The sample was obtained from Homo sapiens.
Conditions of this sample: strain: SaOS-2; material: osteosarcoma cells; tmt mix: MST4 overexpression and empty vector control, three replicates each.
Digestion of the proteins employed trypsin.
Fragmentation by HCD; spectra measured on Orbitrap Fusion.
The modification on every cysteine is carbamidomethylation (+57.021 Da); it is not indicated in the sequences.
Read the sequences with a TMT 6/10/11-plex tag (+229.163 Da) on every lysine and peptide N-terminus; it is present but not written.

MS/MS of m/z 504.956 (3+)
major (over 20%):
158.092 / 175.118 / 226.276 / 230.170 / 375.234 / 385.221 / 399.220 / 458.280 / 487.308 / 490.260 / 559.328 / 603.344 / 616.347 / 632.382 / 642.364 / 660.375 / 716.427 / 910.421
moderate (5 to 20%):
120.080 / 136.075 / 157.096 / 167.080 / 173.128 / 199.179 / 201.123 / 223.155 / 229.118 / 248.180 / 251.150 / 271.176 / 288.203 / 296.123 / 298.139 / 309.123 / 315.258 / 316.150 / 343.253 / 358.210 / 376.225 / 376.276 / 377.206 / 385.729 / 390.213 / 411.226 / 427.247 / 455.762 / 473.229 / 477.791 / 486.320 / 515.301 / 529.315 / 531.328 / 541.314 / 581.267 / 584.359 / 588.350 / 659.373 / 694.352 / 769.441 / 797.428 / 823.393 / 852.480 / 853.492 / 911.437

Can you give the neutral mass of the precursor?
Using (m/z − 1.00728) × 3, the mass is 1511.846 Da.

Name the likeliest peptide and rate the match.
1. IDTTHLLDSLR [very strong, 99%]

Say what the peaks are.
158.092 (y1-17) | 173.128 (internal SL-28) | 175.118 (y1) | 201.123 (internal SL) | 223.155 (internal HL-28) | 229.118 (internal LD) | 230.170 (intact tag) | 251.150 (internal HL) | 271.176 (y2-17) | 288.203 (y2) | 298.139 (internal LDS-18) | 315.258 (a1) | 316.150 (internal LDS) | 343.253 (b1) | 358.210 (y3-17) | 375.234 (y3) | 390.213 (b5-18(2+)) | 399.220 (b5(2+)) | 427.247 (y7(2+)) | 455.762 (b6(2+)) | 458.280 (b2) | 473.229 (y4-17) | 490.260 (y4) | 531.328 (a3) | 541.314 (b3-18) | 559.328 (b3) | 603.344 (y5) | 632.382 (a4) | 642.364 (b4-18) | 660.375 (b4) | 716.427 (y6) | 769.441 (a5) | 797.428 (b5) | 853.492 (y7)

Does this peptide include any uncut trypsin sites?
No missed sites.

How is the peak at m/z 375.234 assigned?
The peak at m/z 375.234 is assigned to y3, which represents the last 3 residues (SLR), charge 1+.